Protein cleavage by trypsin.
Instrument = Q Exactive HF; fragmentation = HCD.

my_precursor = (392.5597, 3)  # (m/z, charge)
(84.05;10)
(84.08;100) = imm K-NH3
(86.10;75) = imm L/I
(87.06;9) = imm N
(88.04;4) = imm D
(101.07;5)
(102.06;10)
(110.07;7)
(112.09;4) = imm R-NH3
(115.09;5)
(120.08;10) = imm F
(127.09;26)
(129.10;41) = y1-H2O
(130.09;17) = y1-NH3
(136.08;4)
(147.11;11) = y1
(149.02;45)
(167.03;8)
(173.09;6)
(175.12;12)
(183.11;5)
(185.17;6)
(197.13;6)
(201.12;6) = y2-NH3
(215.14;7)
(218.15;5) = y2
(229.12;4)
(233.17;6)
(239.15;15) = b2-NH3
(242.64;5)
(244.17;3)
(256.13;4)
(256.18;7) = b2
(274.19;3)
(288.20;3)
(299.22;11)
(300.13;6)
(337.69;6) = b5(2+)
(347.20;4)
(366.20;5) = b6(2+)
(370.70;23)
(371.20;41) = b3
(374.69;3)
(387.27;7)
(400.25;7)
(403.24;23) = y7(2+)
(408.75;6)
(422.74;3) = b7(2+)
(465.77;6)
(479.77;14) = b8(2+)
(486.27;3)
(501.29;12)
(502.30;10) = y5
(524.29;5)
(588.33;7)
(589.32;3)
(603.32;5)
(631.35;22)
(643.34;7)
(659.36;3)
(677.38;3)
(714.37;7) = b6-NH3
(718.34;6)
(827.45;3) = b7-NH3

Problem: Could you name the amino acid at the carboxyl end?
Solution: The residue is lysine (K).

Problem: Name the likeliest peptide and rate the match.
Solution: {"VRDFRGLNAK": "99%"}